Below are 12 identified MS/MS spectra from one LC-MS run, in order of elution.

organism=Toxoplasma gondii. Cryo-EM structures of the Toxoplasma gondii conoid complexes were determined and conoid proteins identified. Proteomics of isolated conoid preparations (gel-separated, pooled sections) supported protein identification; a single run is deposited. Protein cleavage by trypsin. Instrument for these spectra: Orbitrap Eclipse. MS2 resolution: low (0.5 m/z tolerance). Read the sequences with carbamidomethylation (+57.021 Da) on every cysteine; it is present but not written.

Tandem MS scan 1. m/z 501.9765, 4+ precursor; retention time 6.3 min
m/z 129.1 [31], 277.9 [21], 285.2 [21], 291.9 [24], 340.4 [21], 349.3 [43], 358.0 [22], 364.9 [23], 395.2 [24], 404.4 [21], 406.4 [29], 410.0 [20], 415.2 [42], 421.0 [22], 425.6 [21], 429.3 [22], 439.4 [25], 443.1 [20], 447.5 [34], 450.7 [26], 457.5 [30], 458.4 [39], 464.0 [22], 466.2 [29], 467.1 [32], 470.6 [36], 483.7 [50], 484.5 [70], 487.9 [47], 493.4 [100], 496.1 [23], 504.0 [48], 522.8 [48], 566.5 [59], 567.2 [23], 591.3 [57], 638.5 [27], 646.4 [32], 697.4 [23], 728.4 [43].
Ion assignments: y4 at 504.0, y5 +S at 591.3, y6 +H at 728.4, y6^2 at 364.9, y7^2 +T at 415.2, y9^2 +SQ at 522.8, y10^2 +S at 566.5, y11^2 +C at 646.4, b2 +KR at 285.2, b6^2 at 358.0, b6-NH3 at 697.4
Possible peptides:
1) KRAEDNCSSQTHSEEAR - high
Explained intensity: 31% | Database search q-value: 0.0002 | Observed mass: 2003.877 Da

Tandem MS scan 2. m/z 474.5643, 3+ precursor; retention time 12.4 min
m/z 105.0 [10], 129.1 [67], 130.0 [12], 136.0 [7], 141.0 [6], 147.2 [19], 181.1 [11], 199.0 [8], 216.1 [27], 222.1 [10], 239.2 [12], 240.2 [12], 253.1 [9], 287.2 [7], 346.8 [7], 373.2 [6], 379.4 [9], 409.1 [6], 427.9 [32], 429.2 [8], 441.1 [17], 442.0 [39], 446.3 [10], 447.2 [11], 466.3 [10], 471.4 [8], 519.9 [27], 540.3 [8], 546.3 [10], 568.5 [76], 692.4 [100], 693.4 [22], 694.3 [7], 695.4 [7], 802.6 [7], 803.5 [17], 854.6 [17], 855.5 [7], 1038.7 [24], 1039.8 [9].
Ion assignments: y4 at 446.3, y8 at 854.6, y8^2 at 427.9, y9^2 +S at 471.4, y10 +P at 1038.7, y10^2 at 519.9, b2 +SQ at 216.1, y4-NH3 at 429.2, b2-NH3 at 199.0, a6 at 540.3, y7^2 or y11^3 at 379.4, y11^2 or b6 at 568.5, y8 isotope at 855.5, y10 isotope at 1039.8
Possible peptides:
1) SQAPPSPSSHAAER - high
Explained intensity: 37% | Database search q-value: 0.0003 | Observed mass: 1420.671 Da

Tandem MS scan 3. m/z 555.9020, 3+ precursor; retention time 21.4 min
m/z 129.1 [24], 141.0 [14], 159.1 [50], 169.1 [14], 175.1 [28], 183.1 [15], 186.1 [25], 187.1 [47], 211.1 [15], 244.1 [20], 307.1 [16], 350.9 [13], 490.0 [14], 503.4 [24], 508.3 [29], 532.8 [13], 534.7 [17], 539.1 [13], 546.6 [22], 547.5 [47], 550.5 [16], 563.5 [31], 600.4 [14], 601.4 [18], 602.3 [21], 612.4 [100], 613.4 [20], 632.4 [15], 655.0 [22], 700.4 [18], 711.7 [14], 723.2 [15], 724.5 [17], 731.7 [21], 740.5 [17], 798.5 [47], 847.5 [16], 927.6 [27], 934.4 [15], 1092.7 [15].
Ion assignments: y1 +R at 175.1, y4 +QME at 563.5, y5 +H at 700.4, y5^2 at 350.9, y6 +F at 847.5, y7 +S at 934.4, y8^2 +A at 503.4, y9 +S at 1092.7, y11^2 +SE at 655.0, y12^2 +N at 711.7, y13^2 +G at 740.5, b2 +DA at 187.1, b3 +G at 244.1, y10-H2O^2 at 602.3, b2-H2O at 169.1, a2 at 159.1
Possible peptides:
1) DAGNSESASFHQMER - high
Explained intensity: 39% | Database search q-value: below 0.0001 | Observed mass: 1664.684 Da

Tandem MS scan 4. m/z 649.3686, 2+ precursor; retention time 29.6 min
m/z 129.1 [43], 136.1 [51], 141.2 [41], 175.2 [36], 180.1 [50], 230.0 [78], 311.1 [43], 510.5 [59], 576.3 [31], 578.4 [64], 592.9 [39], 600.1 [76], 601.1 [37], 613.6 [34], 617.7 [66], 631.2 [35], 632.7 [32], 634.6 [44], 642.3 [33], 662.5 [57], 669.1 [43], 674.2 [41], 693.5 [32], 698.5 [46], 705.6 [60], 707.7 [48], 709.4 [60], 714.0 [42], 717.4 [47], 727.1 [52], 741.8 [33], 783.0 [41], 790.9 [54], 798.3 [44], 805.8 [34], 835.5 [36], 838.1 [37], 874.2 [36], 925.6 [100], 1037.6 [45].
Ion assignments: y6 at 709.4, y9 +QTV at 1037.6, y10^2 +M[Oxidation] at 592.9, y1-H2O at 129.1
Possible peptides:
1) IM[Oxidation]QTVLAHLQK - fairly high
Explained intensity: 10% | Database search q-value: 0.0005 | Observed mass: 1296.723 Da

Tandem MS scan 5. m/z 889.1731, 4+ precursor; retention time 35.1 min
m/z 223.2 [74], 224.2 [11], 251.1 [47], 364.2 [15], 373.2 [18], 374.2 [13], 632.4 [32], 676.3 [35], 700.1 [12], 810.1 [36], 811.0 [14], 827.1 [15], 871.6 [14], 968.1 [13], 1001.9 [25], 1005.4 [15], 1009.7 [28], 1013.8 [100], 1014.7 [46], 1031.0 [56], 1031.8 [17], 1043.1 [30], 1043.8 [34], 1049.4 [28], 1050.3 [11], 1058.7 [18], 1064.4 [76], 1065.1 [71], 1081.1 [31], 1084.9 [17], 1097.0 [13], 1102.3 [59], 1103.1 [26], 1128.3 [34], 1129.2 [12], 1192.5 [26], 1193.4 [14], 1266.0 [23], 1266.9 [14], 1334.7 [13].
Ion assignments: y6 at 632.4, y19^2 at 1013.8, y19^3 at 676.3, y20^2 +A at 1049.4, y20^3 at 700.1, y21^2 +A at 1084.9, y22^2 +S at 1128.3, y23^2 +Q at 1192.5, y24^2 +F at 1266.0, y27^3 +SM[Oxidation]H at 968.1, y29^3 +ST at 1031.0, y30^3 +T at 1064.4, b2 +SY at 251.1, b3 +L at 364.2, a2 at 223.2, y31^3 or b31-H2O^3 at 1102.3
Possible peptides:
1) SYLTSTSM[Oxidation]HFQSAAPSSQNRPGSLQNKPSESGR - fairly high
Explained intensity: 55% | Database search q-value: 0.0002 | Observed mass: 3552.663 Da

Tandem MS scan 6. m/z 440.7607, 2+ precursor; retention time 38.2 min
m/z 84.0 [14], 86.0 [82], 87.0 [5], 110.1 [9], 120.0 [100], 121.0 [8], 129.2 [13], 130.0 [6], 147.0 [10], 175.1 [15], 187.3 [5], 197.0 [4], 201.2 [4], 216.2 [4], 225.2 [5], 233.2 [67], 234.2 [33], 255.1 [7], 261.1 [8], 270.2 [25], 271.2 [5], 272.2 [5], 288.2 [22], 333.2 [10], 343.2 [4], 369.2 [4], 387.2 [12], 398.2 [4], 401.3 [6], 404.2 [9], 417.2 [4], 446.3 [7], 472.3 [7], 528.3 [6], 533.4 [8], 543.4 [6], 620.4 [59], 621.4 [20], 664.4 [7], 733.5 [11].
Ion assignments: y1 +K at 147.0, y2 +S at 234.2, y3 +V at 333.2, y4 +L at 446.3, y5 +S at 533.4, y6 +S at 620.4, y7 +I at 733.5, b2 +FI at 261.1, y1-H2O at 129.2, y2-H2O at 216.2, b4-H2O at 417.2, a2 at 233.2, immonium L/I at 86.0, y6 isotope at 621.4
Possible peptides:
1) FISSLVSK - high
Explained intensity: 52% | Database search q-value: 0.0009 | Observed mass: 879.507 Da

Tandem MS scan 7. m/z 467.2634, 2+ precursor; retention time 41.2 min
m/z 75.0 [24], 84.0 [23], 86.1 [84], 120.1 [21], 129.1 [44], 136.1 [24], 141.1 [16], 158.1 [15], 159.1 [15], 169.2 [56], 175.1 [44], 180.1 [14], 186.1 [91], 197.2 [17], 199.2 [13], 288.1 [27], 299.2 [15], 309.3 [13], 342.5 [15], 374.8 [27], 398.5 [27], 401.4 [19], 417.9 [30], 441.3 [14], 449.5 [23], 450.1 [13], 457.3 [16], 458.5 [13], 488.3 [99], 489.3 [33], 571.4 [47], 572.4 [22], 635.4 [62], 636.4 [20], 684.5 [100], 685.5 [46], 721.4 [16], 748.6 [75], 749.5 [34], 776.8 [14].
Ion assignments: y1 +R at 175.1, y2 +L at 288.1, y3 +L at 401.4, y4 +S at 488.3, y5 +M[Oxidation] at 635.4, y6 +L at 748.6, y6^2 at 374.8, b2 +GQ at 186.1, b3 +L at 299.2, b2-NH3 at 169.2, a2 or y1-NH3 at 158.1, immonium L/I at 86.1, y4 isotope at 489.3, y5 isotope at 636.4, y6 isotope at 749.5
Possible peptides:
1) GQLM[Oxidation]SLLR - high
Explained intensity: 53% | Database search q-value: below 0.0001 | Observed mass: 932.512 Da

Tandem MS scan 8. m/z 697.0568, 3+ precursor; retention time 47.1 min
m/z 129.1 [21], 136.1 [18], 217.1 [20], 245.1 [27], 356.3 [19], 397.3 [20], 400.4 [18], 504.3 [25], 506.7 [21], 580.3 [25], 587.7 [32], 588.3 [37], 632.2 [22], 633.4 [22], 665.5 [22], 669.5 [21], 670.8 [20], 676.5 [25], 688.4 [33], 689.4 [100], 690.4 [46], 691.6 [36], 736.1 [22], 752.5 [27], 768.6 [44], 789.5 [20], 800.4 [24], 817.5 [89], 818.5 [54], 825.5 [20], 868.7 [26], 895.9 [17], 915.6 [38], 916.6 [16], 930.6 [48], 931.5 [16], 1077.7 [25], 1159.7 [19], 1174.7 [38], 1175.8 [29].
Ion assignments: y5 at 504.3, y6 +Q at 632.2, y7 +G at 689.4, y8 +Q at 817.5, y9 +L at 930.6, y10 +F at 1077.7, y11 +P at 1174.7, y11^2 at 587.7, y12^2 +Y at 669.5, y14^2 +VV at 768.6, b2^2 +KK at 129.1, b3 +V at 356.3, b7 at 752.5, b8 +Y at 915.6, b10 +PF at 1159.7, b10^2 at 580.3, y2-NH3 at 245.1, y8-NH3 at 800.4, immonium Y at 136.1, y7 isotope at 690.4, y8 isotope at 818.5, b8 isotope at 916.6, y9 isotope at 931.5, y11 isotope at 1175.8
Possible peptides:
1) KKVPTVVYPFLQGQGQGSR - high
Explained intensity: 68% | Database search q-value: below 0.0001 | Observed mass: 2088.149 Da

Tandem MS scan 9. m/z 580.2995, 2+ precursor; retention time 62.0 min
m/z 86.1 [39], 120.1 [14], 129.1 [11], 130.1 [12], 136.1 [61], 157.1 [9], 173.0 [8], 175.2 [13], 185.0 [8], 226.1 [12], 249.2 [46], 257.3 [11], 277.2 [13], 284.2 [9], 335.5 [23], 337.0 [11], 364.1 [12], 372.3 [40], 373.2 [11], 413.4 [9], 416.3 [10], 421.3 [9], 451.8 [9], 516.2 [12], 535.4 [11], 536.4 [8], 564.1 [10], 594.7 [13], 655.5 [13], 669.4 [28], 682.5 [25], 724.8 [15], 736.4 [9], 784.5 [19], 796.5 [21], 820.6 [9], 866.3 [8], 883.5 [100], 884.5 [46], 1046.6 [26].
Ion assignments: y1 +R at 175.2, y3 +FV at 421.3, y4 +N at 535.4, y5 +F at 682.5, y6 +N at 796.5, y7 +S at 883.5, y8 +Y at 1046.6, b2 +LY at 277.2, b3 +S at 364.1, y1-H2O at 157.1, y2-NH3 at 257.3, a2 at 249.2, immonium F at 120.1, immonium Y at 136.1, y7 isotope at 884.5
Possible peptides:
1) LYSNFNFVR - high
Explained intensity: 54% | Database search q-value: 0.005 | Observed mass: 1158.584 Da

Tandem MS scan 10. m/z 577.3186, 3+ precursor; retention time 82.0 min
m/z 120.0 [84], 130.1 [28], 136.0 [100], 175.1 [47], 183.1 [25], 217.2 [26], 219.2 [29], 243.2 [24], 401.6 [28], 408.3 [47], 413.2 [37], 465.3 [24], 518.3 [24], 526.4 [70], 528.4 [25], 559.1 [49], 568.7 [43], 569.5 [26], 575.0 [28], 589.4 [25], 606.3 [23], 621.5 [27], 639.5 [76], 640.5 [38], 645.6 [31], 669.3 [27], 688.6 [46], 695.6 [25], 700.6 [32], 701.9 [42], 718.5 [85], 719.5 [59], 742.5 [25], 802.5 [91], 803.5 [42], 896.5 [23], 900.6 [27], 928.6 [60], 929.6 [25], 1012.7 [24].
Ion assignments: y1 +R at 175.1, y3 +TH at 413.2, y4 +L at 526.4, y5 +L at 639.5, y6 +Y at 802.5, y8 +PL at 1012.7, b5 at 589.4, b6 +E at 718.5, b7^2 +P at 408.3, b8 +L at 928.6, y5-H2O at 621.5, immonium F at 120.0, immonium Y at 136.0, y5 isotope at 640.5, y6 isotope at 803.5, b8 isotope at 929.6
Possible peptides:
1) GRDFLEPLYLLTHR - high
Explained intensity: 54% | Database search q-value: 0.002 | Observed mass: 1728.934 Da

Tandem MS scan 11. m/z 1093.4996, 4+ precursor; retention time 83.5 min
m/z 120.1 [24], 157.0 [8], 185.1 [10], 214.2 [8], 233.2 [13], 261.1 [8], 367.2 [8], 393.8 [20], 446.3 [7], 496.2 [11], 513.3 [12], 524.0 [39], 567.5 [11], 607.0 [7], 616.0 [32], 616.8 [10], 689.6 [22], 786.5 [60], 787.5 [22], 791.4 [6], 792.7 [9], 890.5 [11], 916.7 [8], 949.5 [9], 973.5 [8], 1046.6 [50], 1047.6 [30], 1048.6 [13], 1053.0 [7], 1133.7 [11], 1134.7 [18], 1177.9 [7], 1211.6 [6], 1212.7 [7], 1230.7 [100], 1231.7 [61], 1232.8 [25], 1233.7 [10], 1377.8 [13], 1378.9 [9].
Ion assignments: y4 at 446.3, y7 +PNE at 786.5, y7^2 at 393.8, y8 +Y at 949.5, y9 +P at 1046.6, y9^2 at 524.0, y10 +S at 1133.7, y10^2 at 567.5, y11 +P at 1230.7, y11^2 at 616.0, y12 +F at 1377.8, y12^2 at 689.6, y22^2 at 1211.6, b5 at 513.3, b7 +YD at 791.4, b8 +V at 890.5, y11-H2O at 1212.7, b4-NH3 at 367.2, b9-H2O at 973.5, a2 at 214.2, immonium F at 120.1, y7 isotope at 787.5, y9 isotope at 1047.6, y11 isotope at 1231.7, y12 isotope at 1378.9
Possible peptides:
1) QIAAEYDVTDGPNDQGEM[Oxidation]YTRPGILGDAFPSPYPNEEAAR - fairly high
Explained intensity: 78% | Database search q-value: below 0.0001 | Observed mass: 4369.969 Da

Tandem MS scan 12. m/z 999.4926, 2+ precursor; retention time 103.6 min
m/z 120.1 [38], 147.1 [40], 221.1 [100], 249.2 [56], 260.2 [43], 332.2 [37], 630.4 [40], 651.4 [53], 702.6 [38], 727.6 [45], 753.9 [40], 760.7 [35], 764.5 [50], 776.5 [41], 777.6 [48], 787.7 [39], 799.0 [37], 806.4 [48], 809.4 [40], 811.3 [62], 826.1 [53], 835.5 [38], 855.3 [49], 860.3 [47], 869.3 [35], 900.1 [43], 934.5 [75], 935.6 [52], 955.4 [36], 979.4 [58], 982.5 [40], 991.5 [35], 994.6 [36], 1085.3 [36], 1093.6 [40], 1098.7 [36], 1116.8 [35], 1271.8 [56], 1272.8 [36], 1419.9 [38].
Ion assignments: y1 +K at 147.1, y2 +L at 260.2, y5 +YDL at 651.4, y6 +L at 764.5, y8 +GL at 934.5, y11 +SSY at 1271.8, b2 +TF at 249.2, b3-H2O at 332.2, a2 at 221.1, immonium F at 120.1, y8 isotope at 935.6, y11 isotope at 1272.8
Possible peptides:
1) TFTTEM[Oxidation]SSYGLLYDLLK - fairly high
Explained intensity: 35% | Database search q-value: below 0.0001 | Observed mass: 1996.971 Da